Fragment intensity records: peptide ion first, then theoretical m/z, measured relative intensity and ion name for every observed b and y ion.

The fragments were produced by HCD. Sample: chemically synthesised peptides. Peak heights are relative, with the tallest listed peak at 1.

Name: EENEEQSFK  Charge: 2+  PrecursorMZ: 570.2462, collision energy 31
147.113 ... 0.690 [y1]
255.140 ... 0.040 [y4(2+)]
259.092 ... 0.320 [b2]
294.181 ... 0.560 [y2]
373.135 ... 0.160 [b3]
381.213 ... 0.970 [y3]
502.178 ... 0.050 [b4]
509.272 ... 0.500 [y4]
638.314 ... 0.910 [y5]
767.357 ... 0.530 [y6]
881.400 ... 1.000 [y7]
1010.443 ... 0.050 [y8]

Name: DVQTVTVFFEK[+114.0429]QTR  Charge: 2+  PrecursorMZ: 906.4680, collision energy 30
175.119 ... 0.050 [y1]
215.103 ... 0.190 [b2]
276.167 ... 0.060 [y2]
343.161 ... 0.290 [b3]
404.225 ... 0.080 [y3]
444.209 ... 0.350 [b4]
535.275 ... 0.020 [y7(2+)]
543.277 ... 0.070 [b5]
584.809 ... 0.010 [y8(2+)]
635.333 ... 0.010 [y9(2+)]
644.325 ... 0.080 [b6]
646.363 ... 0.160 [y4]
684.867 ... 0.010 [y10(2+)]
735.391 ... 0.020 [y11(2+)]
743.393 ... 0.020 [b7]
775.406 ... 0.180 [y5]
799.420 ... 0.020 [y12(2+)]
890.462 ... 0.020 [b8]
922.474 ... 0.380 [y6]
1069.542 ... 0.890 [y7]
1168.611 ... 0.360 [y8]
1269.659 ... 1.000 [y9]
1368.727 ... 0.200 [y10]
1469.775 ... 0.190 [y11]
1597.833 ... 0.010 [y12]

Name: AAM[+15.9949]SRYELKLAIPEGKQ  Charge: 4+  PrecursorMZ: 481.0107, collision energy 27
143.081 ... 0.140 [b2]
147.076 ... 0.110 [y1]
267.129 ... 0.010 [b5(2+)]
275.171 ... 0.030 [y2]
279.648 ... 1.000 [y5(2+)]
290.117 ... 0.030 [b3]
332.193 ... 0.170 [y3]
336.190 ... 0.010 [y6(2+)]
417.557 ... 0.050 [b11(3+)]
455.252 ... 0.010 [b12(3+)]
461.235 ... 0.140 [y4]
533.250 ... 0.020 [b5]
533.771 ... 0.050 [b9(2+)]
544.642 ... 0.050 [y14(3+)]
548.840 ... 0.020 [y10(2+)]
558.288 ... 0.960 [y5]
590.313 ... 0.170 [b10(2+)]
593.654 ... 0.190 [y15(3+)]
617.333 ... 0.140 [y16(3+)]
625.832 ... 0.450 [b11(2+)]
671.372 ... 0.040 [y6]
682.374 ... 0.100 [b12(2+)]
696.313 ... 0.010 [b6]
742.409 ... 0.030 [y7]
825.356 ... 0.060 [b7]
855.493 ... 0.020 [y8]
938.440 ... 0.140 [b8]
1066.535 ... 0.030 [b9]

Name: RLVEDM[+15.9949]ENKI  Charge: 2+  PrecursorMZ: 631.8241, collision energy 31
132.102 ... 0.040 [y1]
260.197 ... 0.370 [y2]
270.192 ... 0.070 [b2]
369.261 ... 0.400 [b3]
374.240 ... 0.160 [y3]
380.687 ... 0.060 [b6(2+)]
445.208 ... 0.030 [b7(2+)]
498.303 ... 0.400 [b4]
503.282 ... 0.030 [y4]
566.277 ... 0.070 [b9(2+)]
613.330 ... 1.000 [b5]
650.318 ... 0.110 [y5]
760.366 ... 0.440 [b6]
765.345 ... 0.030 [y6]
889.408 ... 0.700 [b7]
1003.451 ... 0.750 [b8]
1131.546 ... 0.050 [b9]

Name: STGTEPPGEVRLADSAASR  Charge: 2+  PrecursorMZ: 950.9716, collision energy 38
175.119 ... 0.160 [y1]
189.087 ... 0.050 [b2]
262.151 ... 0.010 [y2]
333.188 ... 0.020 [y3]
347.156 ... 0.040 [b4]
491.257 ... 0.610 [y5]
523.291 ... 0.130 [y10(2+)]
664.849 ... 0.020 [y13(2+)]
677.321 ... 0.020 [y7]
713.376 ... 1.000 [y14(2+)]
790.405 ... 0.070 [y8]
856.932 ... 0.010 [y17(2+)]
1045.575 ... 0.010 [y10]
1410.686 ... 0.150 [b14]

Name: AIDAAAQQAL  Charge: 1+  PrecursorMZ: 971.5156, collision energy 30
132.102 ... 0.090 [y1]
185.128 ... 0.140 [b2]
203.139 ... 0.200 [y2]
300.155 ... 0.480 [b3]
331.198 ... 0.180 [y3]
371.193 ... 0.590 [b4]
442.230 ... 1.000 [b5]
459.256 ... 0.180 [y4]
513.267 ... 0.730 [b6]
530.293 ... 0.180 [y5]
641.325 ... 0.450 [b7]
769.384 ... 0.330 [b8]
840.421 ... 0.220 [b9]

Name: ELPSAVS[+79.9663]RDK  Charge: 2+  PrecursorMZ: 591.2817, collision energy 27
147.113 ... 0.060 [y1]
243.134 ... 0.140 [b2]
262.140 ... 0.010 [y2]
418.241 ... 0.020 [y3]
470.218 ... 1.000 [y8(2+)]
498.256 ... 0.020 [b5]
526.760 ... 0.030 [y9(2+)]
585.239 ... 0.050 [y4]
597.324 ... 0.010 [b6]
684.308 ... 0.020 [y5]
755.345 ... 0.030 [y6]
939.430 ... 0.190 [y8]
1035.451 ... 0.020 [b9]

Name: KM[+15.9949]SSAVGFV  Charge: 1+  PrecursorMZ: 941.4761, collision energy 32
265.155 ... 0.076 [y2]
276.138 ... 0.318 [b2]
322.176 ... 0.106 [y3]
363.170 ... 0.167 [b3]
421.245 ... 0.136 [y4]
450.202 ... 0.197 [b4]
492.282 ... 0.030 [y5]
521.239 ... 0.545 [b5]
579.314 ... 0.045 [y6]
620.307 ... 1.000 [b6]
666.346 ... 0.061 [y7]
677.329 ... 0.288 [b7]
813.381 ... 0.030 [y8]
824.397 ... 0.485 [b8]

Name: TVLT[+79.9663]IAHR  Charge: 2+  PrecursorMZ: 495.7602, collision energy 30
175.119 ... 0.240 [y1]
201.123 ... 1.000 [b2]
312.178 ... 0.210 [y2]
314.207 ... 0.110 [b3]
339.160 ... 0.020 [y5(2+)]
383.215 ... 0.850 [y3]
395.702 ... 0.370 [y6(2+)]
445.236 ... 0.110 [y7(2+)]
496.299 ... 0.750 [y4]
677.313 ... 0.150 [y5]
790.397 ... 0.440 [y6]